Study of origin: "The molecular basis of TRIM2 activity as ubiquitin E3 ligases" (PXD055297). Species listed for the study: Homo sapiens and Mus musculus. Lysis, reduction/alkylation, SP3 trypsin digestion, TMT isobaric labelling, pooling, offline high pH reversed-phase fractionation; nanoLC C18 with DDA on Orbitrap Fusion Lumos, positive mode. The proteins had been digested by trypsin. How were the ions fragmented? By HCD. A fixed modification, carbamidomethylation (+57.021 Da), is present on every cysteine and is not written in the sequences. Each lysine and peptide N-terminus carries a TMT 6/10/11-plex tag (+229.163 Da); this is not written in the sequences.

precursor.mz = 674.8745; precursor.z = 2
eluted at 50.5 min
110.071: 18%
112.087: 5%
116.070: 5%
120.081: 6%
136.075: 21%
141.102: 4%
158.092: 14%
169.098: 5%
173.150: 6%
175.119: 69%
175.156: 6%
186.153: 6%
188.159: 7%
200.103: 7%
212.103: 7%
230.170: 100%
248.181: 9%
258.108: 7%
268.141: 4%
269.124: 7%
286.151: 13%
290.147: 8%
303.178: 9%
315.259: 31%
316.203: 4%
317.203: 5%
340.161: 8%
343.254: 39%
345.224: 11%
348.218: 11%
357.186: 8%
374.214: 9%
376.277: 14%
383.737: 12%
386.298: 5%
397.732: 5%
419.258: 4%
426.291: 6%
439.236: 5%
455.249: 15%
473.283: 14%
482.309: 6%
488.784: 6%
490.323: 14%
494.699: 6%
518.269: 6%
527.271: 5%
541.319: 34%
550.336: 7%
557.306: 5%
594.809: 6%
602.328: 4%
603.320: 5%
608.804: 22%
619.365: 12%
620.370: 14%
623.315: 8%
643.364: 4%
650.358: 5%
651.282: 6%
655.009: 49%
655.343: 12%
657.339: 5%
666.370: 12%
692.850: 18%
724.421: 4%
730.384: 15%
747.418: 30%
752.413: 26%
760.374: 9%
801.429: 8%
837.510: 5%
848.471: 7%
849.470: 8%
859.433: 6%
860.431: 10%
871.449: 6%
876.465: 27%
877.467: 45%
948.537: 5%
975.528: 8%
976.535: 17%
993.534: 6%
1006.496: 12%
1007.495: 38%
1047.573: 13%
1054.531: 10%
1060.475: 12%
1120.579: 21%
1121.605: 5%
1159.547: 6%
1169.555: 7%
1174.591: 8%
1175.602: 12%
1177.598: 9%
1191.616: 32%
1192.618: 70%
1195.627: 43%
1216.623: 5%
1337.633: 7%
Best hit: LFEQEVAQR - 0.99
PTMs: only the fixed ones; Matched intensity: 33%; Cleavages seen: 8 of 8; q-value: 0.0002
Fragment ions:
imm R-NH3: 112.087
imm F: 120.081
y1-NH3: 158.092
y1: 175.119
whole tag: 230.170
y2-NH3: 286.151
y2: 303.178
a1: 315.259
b1: 343.254
y3-NH3: 357.186
y3: 374.214
y4: 473.283
b2: 490.323
y5: 602.328
b3: 619.365
y6: 730.384
b4: 747.418
a5: 848.471
y7: 859.433
b5: 876.465
b6: 975.528
y8: 1006.496